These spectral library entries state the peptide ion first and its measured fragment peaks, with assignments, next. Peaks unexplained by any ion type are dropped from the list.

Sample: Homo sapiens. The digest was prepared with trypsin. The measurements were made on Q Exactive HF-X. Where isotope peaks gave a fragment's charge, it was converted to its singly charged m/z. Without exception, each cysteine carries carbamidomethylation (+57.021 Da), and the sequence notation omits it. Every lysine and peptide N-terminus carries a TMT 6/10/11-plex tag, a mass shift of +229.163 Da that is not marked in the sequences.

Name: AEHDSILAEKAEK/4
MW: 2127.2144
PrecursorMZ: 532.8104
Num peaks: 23
110.072 682 imm(H)
230.171 576 tag ion
273.214 40 a1+
301.208 81 b1+
376.277 420 y1+
402.256 87 a2+
430.251 524 b2+
487.309 37 y2-H2O+
505.320 69 y2+
539.316 299 a3+
567.311 517 b3+
576.357 102 y3+
664.327 31 b4-H2O+
682.338 999 b4+
741.375 143 a5+
751.359 529 b5-H2O+
769.370 765 b5+
933.616 139 y4+
1062.659 197 y5+
1133.697 558 y6+
1246.781 457 y7+
1359.866 65 y8+
1446.897 81 y9+
Confidence in the match: 0.99